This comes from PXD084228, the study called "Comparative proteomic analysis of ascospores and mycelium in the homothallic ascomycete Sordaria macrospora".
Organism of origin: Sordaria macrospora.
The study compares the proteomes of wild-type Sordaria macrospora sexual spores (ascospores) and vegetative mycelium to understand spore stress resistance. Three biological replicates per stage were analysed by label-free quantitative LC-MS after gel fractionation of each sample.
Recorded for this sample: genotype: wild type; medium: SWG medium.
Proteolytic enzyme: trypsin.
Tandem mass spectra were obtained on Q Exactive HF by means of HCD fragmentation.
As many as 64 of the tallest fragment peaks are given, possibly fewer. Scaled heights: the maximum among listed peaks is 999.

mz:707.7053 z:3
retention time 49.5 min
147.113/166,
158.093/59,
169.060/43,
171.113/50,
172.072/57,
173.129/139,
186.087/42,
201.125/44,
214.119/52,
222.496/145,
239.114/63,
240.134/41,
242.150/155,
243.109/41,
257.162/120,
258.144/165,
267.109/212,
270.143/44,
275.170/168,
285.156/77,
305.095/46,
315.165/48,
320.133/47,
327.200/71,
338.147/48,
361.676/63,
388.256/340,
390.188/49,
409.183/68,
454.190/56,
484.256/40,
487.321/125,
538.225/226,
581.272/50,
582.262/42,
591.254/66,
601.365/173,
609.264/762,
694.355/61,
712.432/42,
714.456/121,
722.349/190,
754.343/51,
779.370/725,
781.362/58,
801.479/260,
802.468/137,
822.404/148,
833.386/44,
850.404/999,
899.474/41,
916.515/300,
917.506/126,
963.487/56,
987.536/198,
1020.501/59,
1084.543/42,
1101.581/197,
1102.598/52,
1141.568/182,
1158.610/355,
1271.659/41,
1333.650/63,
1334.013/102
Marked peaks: 147.11 y1 +K; 275.17 y2 +Q; 388.26 y3 +L; 487.32 y4 +V; 601.37 y5 +N; 714.46 y6 +L; 801.48 y7 +S; 916.52 y8 +D; 987.54 y9 +A; 1101.58 y10 +N; 1158.61 y11 +G; 267.11 b2 +HE; 338.15 b3 +A; 409.18 b4 +A; 538.23 b5 +E; 609.26 b6 +A; 722.35 b7 +L; 361.68 b7++; 779.37 b8 +G; 390.19 b8++; 850.40 b9 +A; 963.49 b10 +L; 1020.50 b11 +G; 257.16 y2-H2O; 258.14 y2-NH3; 899.47 y8-NH3; 1084.54 y10-NH3; 1141.57 y11-NH3; 320.13 b3-H2O; 591.25 b6-H2O; 239.11 a2; 694.36 a7; 822.40 a9; 158.09 internal-NA-CO; 171.11 internal-LG; 172.07 internal-GN; 173.13 internal-SL-CO; 186.09 internal-NA; 201.13 internal-SL; 214.12 internal-NV; 242.15 internal-LQ; 243.11 internal-GNA; 285.16 internal-LGN; 315.17 internal-SLN; 327.20 internal-LNV
Proposed peptide: HEAAEALGALGNADSLNVLQK - confident
Formula: C90H149N27O32; Monoisotopic mass: 2120.0862 Da; Intensity explained: 86%; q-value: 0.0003; Protein match: Deoxyhypusine hydroxylase (LIA1, A0A8S9A426); Organism: Sordaria macrospora; Measured neutral mass: 2120.094 Da